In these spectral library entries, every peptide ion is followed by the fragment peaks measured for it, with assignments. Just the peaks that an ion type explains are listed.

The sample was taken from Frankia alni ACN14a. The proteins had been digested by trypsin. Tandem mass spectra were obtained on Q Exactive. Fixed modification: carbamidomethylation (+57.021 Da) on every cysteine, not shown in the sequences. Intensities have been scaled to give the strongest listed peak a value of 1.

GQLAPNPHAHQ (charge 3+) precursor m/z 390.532
84.045 ; intensité 0.28 Imm-Q-NH3
86.097 ; intensité 0.44 Imm-L/I
87.056 ; intensité 0.08 Imm-N
101.072 ; intensité 0.19 Imm-Q
110.071 ; intensité 0.11 Imm-H
129.066 ; intensité 0.40 y1-H2O
130.050 ; intensité 0.19 y1-NH3
141.102 ; intensité 0.12 int AP-CO
147.076 ; intensité 0.35 y1
157.133 ; intensité 0.30 int LA-CO
158.093 ; intensité 0.07 a2
169.061 ; intensité 0.69 b2-NH3
169.097 ; intensité 0.08 int AP
184.107 ; intensité 0.23 int PN-CO
185.128 ; intensité 0.10 int LA
186.088 ; intensité 0.94 b2
209.103 ; intensité 0.11 int HA
212.103 ; intensité 0.84 int PN
235.119 ; intensité 0.09 int PH
246.620 ; intensité 0.08 y4++
284.136 ; intensité 0.23 y2
295.146 ; intensité 0.21 y5++
352.165 ; intensité 0.10 y6++
355.174 ; intensité 0.16 y3
392.181 ; intensité 0.13 y7-NH3++
400.694 ; intensité 0.86 y7++
436.213 ; intensité 0.17 y8++
443.215 ; intensité 0.15 int PHAH
492.230 ; intensité 0.13 y4
503.258 ; intensité 0.93 b10-H2O++
517.252 ; intensité 0.08 int PNPHA
589.285 ; intensité 1.00 y5
654.308 ; intensité 0.11 int PNPHAH
703.324 ; intensité 0.14 y6
800.378 ; intensité 0.23 y7
Probability: 99%

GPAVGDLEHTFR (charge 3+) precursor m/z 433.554
110.072 ; intensité 0.23 Imm-H
112.087 ; intensité 0.26 Imm-R-NH3
120.081 ; intensité 0.32 Imm-F
127.087 ; intensité 1.00 a2
155.082 ; intensité 0.80 b2
175.119 ; intensité 0.70 y1
226.119 ; intensité 0.39 b3
280.651 ; intensité 0.25 y4++
322.188 ; intensité 0.15 y2
401.712 ; intensité 0.16 y6++
423.236 ; intensité 0.31 y3
487.738 ; intensité 0.60 y8++
537.269 ; intensité 0.19 y9++
560.295 ; intensité 0.46 y4
572.793 ; intensité 0.12 y10++
689.337 ; intensité 0.25 y5
802.420 ; intensité 0.20 y6
974.472 ; intensité 0.47 y8
Probability: 99%